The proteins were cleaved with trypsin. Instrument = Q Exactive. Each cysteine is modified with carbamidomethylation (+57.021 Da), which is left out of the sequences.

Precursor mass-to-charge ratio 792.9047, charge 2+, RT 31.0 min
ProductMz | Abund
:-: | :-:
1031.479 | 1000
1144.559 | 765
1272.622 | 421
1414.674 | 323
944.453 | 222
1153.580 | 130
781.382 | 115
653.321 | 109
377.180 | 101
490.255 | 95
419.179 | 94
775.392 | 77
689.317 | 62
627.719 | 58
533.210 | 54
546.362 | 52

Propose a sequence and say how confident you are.
VAAAQLSYQYISDR
Estimated confidence: 99%
Not ruled out: none

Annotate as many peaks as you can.
377.180 is y3 | 490.255 is y4 | 653.321 is y5 | 781.382 is y6 | 944.453 is y7 | 1031.479 is y8 | 1144.559 is y9 | 1272.622 is y10 | 1414.674 is y12

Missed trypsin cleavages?
Zero missed sites.

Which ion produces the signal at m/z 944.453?
m/z 944.453 represents y7, namely the last 7 residues (YQYISDR), charge 1+.